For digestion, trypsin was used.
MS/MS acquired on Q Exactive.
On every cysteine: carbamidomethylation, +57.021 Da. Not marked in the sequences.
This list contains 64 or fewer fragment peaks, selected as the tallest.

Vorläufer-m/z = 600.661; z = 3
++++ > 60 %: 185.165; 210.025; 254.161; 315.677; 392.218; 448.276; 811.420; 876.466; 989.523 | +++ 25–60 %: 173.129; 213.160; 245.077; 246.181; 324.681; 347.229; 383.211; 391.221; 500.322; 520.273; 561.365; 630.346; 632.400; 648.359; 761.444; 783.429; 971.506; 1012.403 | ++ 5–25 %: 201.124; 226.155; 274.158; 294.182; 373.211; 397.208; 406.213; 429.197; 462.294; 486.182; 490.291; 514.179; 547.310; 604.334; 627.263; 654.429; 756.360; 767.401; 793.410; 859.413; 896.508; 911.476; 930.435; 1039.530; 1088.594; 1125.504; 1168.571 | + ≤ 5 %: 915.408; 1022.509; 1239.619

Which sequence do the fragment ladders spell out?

Precursor m/z 600.661 at 3+ works out to 1798.961 Da neutral mass.

y ions read from the C-terminal end; the starting point is water plus a proton (19.018):
y(n) 347.229: +328.211 = a gap of unknown composition
y(n) 448.276: +101.047 = T
y(n) 561.365: +113.089 = L/I
y(n) 632.400: +71.035 = A
y(n) 761.444: +129.044 = E
y(n) 876.466: +115.022 = D
Difference between MH+ and the last y ion: 923.50 = a gap of unknown composition

Reading the b ions from the N-terminus, with a proton (1.007) as the start:
b2 254.161: +253.154 = a gap consistent with P + R
b3 391.221: +137.060 = H
b4 490.291: +99.070 = V
b5 547.310: +57.019 = G
b6 648.359: +101.049 = T
b7 811.420: +163.061 = Y
b9 1039.530: +228.110 = a gap consistent with D + L/I, or E + V, or M + P
b10 1168.571: +129.041 = E
b11 1239.619: +71.048 = A

b 811.420 plus y 876.466 differs from the neutral mass plus two protons by 113.09 = L/I

These singly charged ions give only part of the sequence: (253.154 Da)HVGTYLDEALT(328.211 Da). I and L are not distinguished.

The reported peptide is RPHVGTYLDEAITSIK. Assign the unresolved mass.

253.154 = RP (calculated 253.154)
328.211 = SIK (calculated 328.211)
The whole peptide comes to 1798.958 Da, against 1798.961 measured.

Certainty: 99%
Peak identities:
b(7)+: 811.42
y(8)+: 876.47
b(2)+: 254.16
y(4)+: 448.28
b(6)-H2O++: 315.68
a(7)+: 783.43
b(6)+: 648.36
y(6)+: 632.40
b(6)-H2O+: 630.35
b(3)+: 391.22
y(7)+: 761.44
y(3)+: 347.23
b(6)++: 324.68
y(5)+: 561.37
b(9)++: 520.27
int SI-CO: 173.13
int DE: 245.08
b(7)++: 406.21
b(3)-H2O+: 373.21
b(7)-H2O++: 397.21
int SI: 201.12
b(5)+: 547.31
int LDEA: 429.20
a(4)+: 462.29
b(5)++: 274.16
b(4)+: 490.29
b(9)+: 1039.53
b(7)-H2O+: 793.41
b(10)+: 1168.57
b(9)-NH3+: 1022.51
b(11)+: 1239.62